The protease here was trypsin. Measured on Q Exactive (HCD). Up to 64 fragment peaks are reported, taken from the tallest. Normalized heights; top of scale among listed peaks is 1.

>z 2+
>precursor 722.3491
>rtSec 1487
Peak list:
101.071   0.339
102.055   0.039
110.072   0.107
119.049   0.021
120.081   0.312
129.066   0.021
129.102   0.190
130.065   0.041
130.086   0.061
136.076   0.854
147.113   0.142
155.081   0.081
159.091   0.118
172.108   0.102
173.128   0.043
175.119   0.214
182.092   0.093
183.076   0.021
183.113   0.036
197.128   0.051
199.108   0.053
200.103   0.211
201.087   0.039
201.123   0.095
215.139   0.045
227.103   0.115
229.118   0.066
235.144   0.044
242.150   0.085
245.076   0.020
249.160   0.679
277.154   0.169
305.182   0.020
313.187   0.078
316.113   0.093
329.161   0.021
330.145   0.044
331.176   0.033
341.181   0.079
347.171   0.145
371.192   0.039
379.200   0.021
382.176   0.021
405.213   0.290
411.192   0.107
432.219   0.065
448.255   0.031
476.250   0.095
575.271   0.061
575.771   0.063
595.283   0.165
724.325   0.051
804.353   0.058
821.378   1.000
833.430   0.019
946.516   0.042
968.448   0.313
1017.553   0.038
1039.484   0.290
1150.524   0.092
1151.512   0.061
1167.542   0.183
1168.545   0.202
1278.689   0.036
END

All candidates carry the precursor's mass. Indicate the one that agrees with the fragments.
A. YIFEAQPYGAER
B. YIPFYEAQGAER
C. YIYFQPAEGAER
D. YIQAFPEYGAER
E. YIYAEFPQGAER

D, YIQAFPEYGAER. Count of matched b and y ions: 5 for A, 4 for B, 4 for C, 12 for D and 4 for E.

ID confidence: 0.99
Ions assigned: 101.071 imm Q, 102.055 imm E, 120.081 imm F, 129.066 internal-GA, 136.076 imm Y, 172.108 internal-QA-CO, 175.119 y1, 183.076 internal-AE-H2O, 199.108 internal-PE-CO, 200.103 internal-QA, 201.087 internal-AE, 227.103 internal-PE, 242.150 internal-IQ, 249.160 a2, 277.154 b2, 313.187 internal-IQA, 347.171 internal-QAF, 405.213 b3, 411.192 y7²⁺, 432.219 y4, 448.255 a4, 476.250 b4, 575.271 y10-H2O²⁺, 575.771 y10-H2O²⁺ M+1, 595.283 y5, 724.325 y6, 804.353 y7-NH3, 821.378 y7, 968.448 y8, 1039.484 y9, 1150.524 y10-NH3, 1167.542 y10, 1168.545 y10 M+1